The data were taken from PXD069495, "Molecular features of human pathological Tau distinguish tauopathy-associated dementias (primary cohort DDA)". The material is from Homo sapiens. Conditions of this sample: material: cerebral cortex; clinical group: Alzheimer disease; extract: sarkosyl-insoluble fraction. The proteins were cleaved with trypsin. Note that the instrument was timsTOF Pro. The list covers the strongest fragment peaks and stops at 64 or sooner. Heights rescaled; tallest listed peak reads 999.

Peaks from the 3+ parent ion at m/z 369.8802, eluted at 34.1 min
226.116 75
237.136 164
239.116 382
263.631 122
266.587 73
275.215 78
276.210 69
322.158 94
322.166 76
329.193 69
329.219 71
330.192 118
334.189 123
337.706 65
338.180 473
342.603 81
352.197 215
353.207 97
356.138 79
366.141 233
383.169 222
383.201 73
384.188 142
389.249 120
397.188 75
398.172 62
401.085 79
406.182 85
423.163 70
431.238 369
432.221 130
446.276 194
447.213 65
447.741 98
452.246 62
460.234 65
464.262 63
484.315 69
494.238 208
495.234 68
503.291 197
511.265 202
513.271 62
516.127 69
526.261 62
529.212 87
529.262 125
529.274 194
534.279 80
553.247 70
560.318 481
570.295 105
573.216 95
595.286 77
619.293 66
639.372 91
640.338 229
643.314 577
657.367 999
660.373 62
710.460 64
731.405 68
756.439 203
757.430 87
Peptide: ITHVPGGGNKK
Conf.: 99%
PTMs: none; Chemical formula: C48H82N16O14; Calculated monoisotopic mass: 1106.6196 Da; Bonds covered: 6 of 10; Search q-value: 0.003; Source protein: Microtubule-associated protein tau (MAPT, P10636); Observed mass: 1106.619 Da; Termini: one end was not made by the enzyme
Labelled peaks:
226.116 75 none
237.136 164 none
239.116 382 none
263.631 122 none
266.587 73 none
275.215 78 none
276.210 69 none
322.158 94 none
322.166 76 none
329.193 69 y7^2
329.219 71 none
330.192 118 none
334.189 123 b3-H2O
337.706 65 none
338.180 473 internal THV
342.603 81 none
352.197 215 b3
353.207 97 none
356.138 79 none
366.141 233 none
383.169 222 internal PGGGN
383.201 73 none
384.188 142 none
389.249 120 y3
397.188 75 none
398.172 62 none
401.085 79 none
406.182 85 none
423.163 70 none
431.238 369 none
432.221 130 none
446.276 194 y4
447.213 65 none
447.741 98 none
452.246 62 none
460.234 65 none
464.262 63 none
484.315 69 none
494.238 208 none
495.234 68 none
503.291 197 y5
511.265 202 internal PGGGNK
513.271 62 none
516.127 69 none
526.261 62 none
529.212 87 none
529.262 125 none
529.274 194 none
534.279 80 none
553.247 70 none
560.318 481 y6
570.295 105 none
573.216 95 none
595.286 77 none
619.293 66 none
639.372 91 none
640.338 229 y7-NH3
643.314 577 none
657.367 999 y7
660.373 62 none
710.460 64 none
731.405 68 none
756.439 203 y8
757.430 87 none